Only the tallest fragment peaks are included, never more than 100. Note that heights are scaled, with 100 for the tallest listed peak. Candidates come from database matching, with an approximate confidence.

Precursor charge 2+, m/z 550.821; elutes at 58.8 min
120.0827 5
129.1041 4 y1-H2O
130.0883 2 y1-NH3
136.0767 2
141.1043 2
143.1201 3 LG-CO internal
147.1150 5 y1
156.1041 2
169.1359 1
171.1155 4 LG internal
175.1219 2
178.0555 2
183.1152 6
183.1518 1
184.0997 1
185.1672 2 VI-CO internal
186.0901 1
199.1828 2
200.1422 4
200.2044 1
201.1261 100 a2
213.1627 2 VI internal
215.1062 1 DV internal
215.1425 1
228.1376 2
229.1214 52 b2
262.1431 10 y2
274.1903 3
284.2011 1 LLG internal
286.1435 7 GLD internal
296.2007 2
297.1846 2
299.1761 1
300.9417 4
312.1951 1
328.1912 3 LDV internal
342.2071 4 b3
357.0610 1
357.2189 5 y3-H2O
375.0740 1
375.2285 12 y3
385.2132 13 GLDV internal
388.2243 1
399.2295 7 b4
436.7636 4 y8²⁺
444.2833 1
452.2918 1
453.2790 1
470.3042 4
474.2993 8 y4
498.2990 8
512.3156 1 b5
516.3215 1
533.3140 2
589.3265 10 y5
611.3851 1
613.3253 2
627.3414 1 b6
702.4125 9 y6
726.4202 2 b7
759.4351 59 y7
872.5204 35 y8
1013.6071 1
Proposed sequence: DLLGLDVIDK
Assignment confidence: 99%
Also possible: nothing close
Formula: C49H85N11O17
Share of listed intensity explained: 83%
Residues the ladder does not order: D1-L2
Probably co-isolated: NLANIIVEVVAKPGSK (3+), giving 228.1376 [b2]; 299.1761 [b3]; 388.2243 [y4]; 516.3215 [y5]; 1013.6071 [y10]

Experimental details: Proteins were proteolysed with trypsin. The instrument in this experiment was Q Exactive HF-X; ions were fragmented by HCD.